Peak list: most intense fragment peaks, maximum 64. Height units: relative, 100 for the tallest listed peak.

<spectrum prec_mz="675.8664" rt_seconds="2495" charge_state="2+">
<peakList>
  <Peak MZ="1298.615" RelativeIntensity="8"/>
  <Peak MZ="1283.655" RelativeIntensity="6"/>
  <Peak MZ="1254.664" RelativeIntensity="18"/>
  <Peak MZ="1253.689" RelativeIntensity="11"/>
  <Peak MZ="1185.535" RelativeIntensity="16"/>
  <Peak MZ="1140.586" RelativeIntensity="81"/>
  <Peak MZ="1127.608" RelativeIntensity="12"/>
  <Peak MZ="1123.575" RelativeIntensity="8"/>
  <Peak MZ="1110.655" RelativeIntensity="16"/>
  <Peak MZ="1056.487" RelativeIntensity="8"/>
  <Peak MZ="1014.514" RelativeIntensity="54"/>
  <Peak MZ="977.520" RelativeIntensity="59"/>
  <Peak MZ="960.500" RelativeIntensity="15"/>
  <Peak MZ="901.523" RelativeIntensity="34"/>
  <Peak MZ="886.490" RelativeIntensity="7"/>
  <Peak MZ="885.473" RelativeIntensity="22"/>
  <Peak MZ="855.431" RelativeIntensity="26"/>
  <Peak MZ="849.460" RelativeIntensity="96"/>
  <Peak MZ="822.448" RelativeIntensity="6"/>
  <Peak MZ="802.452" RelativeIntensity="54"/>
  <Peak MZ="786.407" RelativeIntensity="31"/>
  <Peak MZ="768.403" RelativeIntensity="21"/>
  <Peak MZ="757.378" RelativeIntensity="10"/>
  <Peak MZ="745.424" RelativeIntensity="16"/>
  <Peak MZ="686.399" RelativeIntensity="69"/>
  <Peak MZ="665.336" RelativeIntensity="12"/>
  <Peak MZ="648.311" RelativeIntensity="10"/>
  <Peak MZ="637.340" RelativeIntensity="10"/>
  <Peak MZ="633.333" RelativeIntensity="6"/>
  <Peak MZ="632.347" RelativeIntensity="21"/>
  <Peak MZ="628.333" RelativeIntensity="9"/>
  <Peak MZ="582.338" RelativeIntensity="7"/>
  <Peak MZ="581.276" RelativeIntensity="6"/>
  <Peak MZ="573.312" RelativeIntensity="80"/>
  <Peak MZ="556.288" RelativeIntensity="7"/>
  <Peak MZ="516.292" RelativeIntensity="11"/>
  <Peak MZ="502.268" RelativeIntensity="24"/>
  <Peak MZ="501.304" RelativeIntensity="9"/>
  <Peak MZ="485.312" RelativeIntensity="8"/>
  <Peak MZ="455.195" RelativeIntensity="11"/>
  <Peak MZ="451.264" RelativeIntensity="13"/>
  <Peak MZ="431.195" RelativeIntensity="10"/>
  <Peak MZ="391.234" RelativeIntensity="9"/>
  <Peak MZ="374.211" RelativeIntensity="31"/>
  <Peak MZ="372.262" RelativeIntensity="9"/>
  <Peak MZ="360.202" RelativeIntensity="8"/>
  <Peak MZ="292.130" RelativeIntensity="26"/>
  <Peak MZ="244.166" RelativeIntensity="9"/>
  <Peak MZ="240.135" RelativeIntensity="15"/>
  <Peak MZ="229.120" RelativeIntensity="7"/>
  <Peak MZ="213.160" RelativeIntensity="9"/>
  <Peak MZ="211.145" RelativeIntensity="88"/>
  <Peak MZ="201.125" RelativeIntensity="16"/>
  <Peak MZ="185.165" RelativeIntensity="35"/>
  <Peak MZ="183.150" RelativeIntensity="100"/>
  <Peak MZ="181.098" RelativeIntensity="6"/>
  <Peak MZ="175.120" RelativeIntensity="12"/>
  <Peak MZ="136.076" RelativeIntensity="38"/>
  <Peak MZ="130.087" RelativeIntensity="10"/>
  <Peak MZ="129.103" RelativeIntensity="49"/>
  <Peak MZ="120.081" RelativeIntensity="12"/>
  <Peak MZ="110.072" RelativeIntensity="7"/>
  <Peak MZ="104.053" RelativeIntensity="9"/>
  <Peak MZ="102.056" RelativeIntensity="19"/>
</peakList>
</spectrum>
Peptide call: PLYQYLGGVNAR
ID confidence: 99%
Runners-up: none close
PTMs: none; Backbone bonds with an ion: 8 of 11; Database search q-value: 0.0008; From protein: Enolase (eno, A0A1M6C4K1); Measured neutral mass: 1349.718 Da; Cleavage: one end was not made by the enzyme
Interpreted peaks: y1+ = 175.12 | y3+ = 360.20 | y5+ = 516.29 | y6+ = 573.31 | y7+ = 686.40 | y8+ = 849.46 | y9+ = 977.52 | y10+ = 1140.59 | b2+ = 211.15 | b3+ = 374.21 | b4+ = 502.27 | b5+ = 665.34 | y6-NH3+ = 556.29 | y9-NH3+ = 960.50 | b5-NH3+ = 648.31 | a2+ = 183.15 | a5+ = 637.34 | internal YQ = 292.13 | internal YQY = 455.20 | immonium Y = 136.08

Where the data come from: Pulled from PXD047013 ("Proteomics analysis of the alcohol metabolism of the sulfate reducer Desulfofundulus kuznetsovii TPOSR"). Biological source: Desulfofundulus sp. TPOSR. Conditions of this sample: strain: TPOSR (DSM 110707); genome: GCF_011393055.1; material: cells; treatment: lactate (20 mM) as electron donor; time: mid-exponential phase. Digestion: trypsin. Precursors were fragmented using HCD; instrument: Orbitrap Exploris 480.